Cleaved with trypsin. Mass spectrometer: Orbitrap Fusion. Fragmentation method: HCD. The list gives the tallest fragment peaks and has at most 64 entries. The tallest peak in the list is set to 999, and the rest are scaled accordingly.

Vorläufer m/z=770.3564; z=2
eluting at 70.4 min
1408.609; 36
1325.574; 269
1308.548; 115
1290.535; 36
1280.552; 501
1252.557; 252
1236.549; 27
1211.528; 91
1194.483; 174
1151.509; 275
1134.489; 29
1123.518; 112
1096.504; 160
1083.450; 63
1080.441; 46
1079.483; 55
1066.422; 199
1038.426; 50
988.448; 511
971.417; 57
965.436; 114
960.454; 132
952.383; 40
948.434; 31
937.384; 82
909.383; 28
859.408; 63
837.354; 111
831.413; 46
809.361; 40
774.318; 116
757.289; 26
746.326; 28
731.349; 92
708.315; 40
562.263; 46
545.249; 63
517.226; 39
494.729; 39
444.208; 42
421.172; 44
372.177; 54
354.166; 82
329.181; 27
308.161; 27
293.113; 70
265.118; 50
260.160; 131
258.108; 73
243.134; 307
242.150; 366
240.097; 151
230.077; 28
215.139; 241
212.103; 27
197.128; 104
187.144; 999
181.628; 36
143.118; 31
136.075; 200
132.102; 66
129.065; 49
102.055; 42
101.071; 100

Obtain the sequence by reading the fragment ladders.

For precursor m/z 770.3564 and charge 2+: neutral mass 1538.698 Da.

Series: y; read from: C-terminus; start: water plus a proton (19.018):
y1 132.102: +113.084 = L/I
y2 260.160: +128.058 = Q
y? 809.361: +549.201 = a stretch of undetermined residues
y? 1096.504: +287.143 = maybe M + R, or T + W; order not shown
y? 1211.528: +115.024 = D
y? 1325.574: +114.046 = N
Taking the last y ion from MH+ leaves 214.13 = maybe L/I + T; order not shown

b series, N-terminal residue first, counted from a proton (1.007):
b2 215.139: +214.132 = maybe L/I + T; order not shown
b3 329.181: +114.042 = N
b4 444.208: +115.027 = D
b6 731.349: +287.141 = maybe M + R, or T + W; order not shown
b7 859.408: +128.059 = Q
b8 988.448: +129.040 = E
b9 1151.509: +163.061 = Y
b10 1280.552: +129.043 = E
b11 1408.609: +128.057 = Q
The gap from the last b ion to the whole peptide (MH+, less water) is 113.09, which corresponds to L/I

From these steps alone: (214.132 Da)ND(287.141 Da)QEYEQL. Leu and Ile weigh the same, so both are written L.

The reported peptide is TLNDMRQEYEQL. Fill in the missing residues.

214.132 Da is TL, whose residues add up to 214.132.
287.141 Da is MR, whose residues add up to 287.142.
Peptide mass: 1538.704 Da (calculated).

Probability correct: 99%
Fragment matches: y1+ (132.102), y2+ (260.160), y6+ (809.361), y8+ (1096.504), y9+ (1211.528), y10+ (1325.574), b2+ (215.139), b3+ (329.181), b4+ (444.208), b6+ (731.349), b7+ (859.408), b8+ (988.448), b8++ (494.729), b9+ (1151.509), b10+ (1280.552), b11+ (1408.609), y2-H2O+ (242.150), y2-NH3+ (243.134), y3-NH3+ (372.177), y7-NH3+ (948.434), y8-NH3+ (1079.483), y10-NH3+ (1308.548), b2-H2O+ (197.128), b8-NH3+ (971.417), b9-NH3+ (1134.489), a2+ (187.144), a7+ (831.413), a8+ (960.454), a9+ (1123.518), a10+ (1252.557), internal ND (230.077), internal QE-H2O (240.097), internal QE (258.108), internal EY-CO (265.118), internal EY (293.113), internal QEY (421.172), internal MRQE (545.249), immonium Q (101.071), immonium E (102.055), immonium Y (136.075)